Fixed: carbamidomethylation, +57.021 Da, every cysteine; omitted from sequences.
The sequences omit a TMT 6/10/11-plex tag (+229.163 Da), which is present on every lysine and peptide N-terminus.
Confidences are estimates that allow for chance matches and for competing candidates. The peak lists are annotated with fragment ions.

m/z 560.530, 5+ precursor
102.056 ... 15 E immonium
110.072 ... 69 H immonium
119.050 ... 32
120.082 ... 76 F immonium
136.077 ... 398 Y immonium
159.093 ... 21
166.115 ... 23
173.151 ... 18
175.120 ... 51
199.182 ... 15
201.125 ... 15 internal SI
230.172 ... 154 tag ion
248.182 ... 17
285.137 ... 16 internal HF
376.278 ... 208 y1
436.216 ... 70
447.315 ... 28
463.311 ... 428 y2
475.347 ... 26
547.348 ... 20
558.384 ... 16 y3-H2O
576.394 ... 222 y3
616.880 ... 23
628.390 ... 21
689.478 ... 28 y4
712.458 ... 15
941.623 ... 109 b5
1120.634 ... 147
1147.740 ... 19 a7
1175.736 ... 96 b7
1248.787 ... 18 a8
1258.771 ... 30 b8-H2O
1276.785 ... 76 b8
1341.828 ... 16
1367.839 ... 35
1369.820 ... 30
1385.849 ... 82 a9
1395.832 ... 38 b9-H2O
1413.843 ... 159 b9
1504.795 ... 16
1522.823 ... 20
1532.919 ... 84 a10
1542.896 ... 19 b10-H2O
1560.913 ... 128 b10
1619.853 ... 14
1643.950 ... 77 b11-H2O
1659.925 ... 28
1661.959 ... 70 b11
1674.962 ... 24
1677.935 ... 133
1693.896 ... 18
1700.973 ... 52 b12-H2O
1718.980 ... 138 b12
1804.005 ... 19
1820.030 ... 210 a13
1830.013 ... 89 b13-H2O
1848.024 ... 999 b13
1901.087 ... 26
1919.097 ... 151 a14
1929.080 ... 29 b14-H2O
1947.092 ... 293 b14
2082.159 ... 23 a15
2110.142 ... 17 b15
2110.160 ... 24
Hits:
1) PGSIKPHTHFTGEVYILSK - very high
Molecular formula: C122[13C]12H211N28[15N]3O33 | Theoretical neutral mass: 2797.6099 Da | Bond coverage: 13 of 18 | Source protein: Elongation factor Tu (tuf1, Q0K5Z9) | Measured neutral mass: 2797.614 Da | Order not shown by the fragments: P1-K5, P6-H7

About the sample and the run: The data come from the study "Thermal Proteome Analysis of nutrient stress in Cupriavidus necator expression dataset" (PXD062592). The biological material was derived from Cupriavidus necator H16. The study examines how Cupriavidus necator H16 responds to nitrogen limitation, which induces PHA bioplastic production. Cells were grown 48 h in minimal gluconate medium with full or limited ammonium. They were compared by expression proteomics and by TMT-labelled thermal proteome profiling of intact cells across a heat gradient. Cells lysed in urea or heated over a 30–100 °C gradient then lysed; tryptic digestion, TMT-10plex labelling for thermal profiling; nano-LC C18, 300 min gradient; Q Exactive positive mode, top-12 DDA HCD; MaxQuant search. Sample details: strain: H16; material: cells. Digestion was done with trypsin. MS/MS acquired on Q Exactive. Peaks come from MaxQuant's processed lists, in which most multiply charged fragments are given as 1+.